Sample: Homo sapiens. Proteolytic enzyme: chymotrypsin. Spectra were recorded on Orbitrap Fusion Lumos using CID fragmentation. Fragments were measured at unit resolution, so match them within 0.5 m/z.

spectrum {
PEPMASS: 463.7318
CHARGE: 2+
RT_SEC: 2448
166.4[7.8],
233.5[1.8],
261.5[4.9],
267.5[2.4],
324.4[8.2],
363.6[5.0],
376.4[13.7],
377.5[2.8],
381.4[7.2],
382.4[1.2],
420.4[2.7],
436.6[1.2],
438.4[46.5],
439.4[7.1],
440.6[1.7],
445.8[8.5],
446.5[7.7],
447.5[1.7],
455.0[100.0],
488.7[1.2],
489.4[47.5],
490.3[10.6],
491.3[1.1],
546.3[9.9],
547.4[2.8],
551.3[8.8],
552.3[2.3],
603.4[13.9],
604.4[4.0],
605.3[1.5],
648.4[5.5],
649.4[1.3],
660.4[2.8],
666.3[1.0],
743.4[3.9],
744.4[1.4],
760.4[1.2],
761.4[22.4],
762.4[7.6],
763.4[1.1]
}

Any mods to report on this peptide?
The answer is no.

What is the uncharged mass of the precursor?
Multiplying (m/z − 1.00728) by 2 gives a neutral mass of 925.449 Da.

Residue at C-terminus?
Residue: phenylalanine (F).

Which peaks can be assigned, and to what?
- 166.4: y(1)
- 261.5: b(2)
- 267.5: y(2)
- 324.4: y(3)
- 376.4: b(3)
- 377.5: b(3) M+1
- 381.4: y(4)
- 382.4: y(4) M+1
- 420.4: y(5)-H2O
- 438.4: y(5)
- 439.4: y(5) M+1
- 455.0: precursor-H2O 2+
- 489.4: b(4)
- 490.3: b(4) M+1
- 546.3: b(5)
- 547.4: b(5) M+1
- 551.3: y(6)
- 552.3: y(6) M+1
- 603.4: b(6)
- 604.4: b(6) M+1
- 648.4: y(7)-H2O
- 649.4: y(7)-H2O M+1
- 660.4: b(7)
- 743.4: b(8)-H2O
- 744.4: b(8)-H2O M+1
- 761.4: b(8)
- 762.4: b(8) M+1

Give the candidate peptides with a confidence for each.
IFDLGGGTF
Confidence: 0.99